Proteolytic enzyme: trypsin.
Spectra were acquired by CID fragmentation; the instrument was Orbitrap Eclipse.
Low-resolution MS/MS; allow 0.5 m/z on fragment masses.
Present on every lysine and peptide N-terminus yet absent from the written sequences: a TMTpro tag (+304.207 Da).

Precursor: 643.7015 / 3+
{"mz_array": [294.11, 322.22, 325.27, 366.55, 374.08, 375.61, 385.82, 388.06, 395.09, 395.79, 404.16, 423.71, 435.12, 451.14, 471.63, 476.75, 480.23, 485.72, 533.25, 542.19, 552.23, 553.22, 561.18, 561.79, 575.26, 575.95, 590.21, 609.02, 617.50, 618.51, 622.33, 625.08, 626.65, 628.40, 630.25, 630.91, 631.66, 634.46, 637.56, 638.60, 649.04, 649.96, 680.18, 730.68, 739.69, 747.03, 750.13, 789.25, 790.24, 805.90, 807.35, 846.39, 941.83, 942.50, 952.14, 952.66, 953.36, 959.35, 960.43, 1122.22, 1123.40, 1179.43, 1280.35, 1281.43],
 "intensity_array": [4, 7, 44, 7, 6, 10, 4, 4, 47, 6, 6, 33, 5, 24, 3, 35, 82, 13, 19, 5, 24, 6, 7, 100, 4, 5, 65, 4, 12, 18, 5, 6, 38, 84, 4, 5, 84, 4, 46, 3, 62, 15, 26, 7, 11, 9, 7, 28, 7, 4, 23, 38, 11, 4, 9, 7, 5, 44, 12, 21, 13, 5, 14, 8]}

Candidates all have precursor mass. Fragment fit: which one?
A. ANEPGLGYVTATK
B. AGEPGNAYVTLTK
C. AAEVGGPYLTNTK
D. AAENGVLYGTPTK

AAENGVLYGTPTK, labeled D.

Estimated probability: 0.99
Ions assigned:
  561.79 b8 2+
  631.66 b10-H2O 2+
  480.23 b7 2+
  590.21 b9 2+
  649.04 y3
  637.56 parent-H2O 3+
  959.35 b7
  325.27 y3 2+
  846.39 b6
  423.71 b6 2+
  789.25 y5-H2O
  680.18 b11-H2O 2+
  451.14 y1
  552.23 y2
  807.35 y5
  1122.22 b8
  533.25 y7-H2O 2+
  649.96 y3 isotope
  1280.35 b10
  1123.40 b8 isotope
  485.72 y6 2+
  960.43 b7 isotope
  739.69 b12 2+
  375.61 y4 2+
  747.03 b5
  1281.43 b10 isotope
  730.68 b12-H2O 2+
  750.13 y4
  404.16 y5 2+
  553.22 y2 isotope
  1179.43 b9
  542.19 y7 2+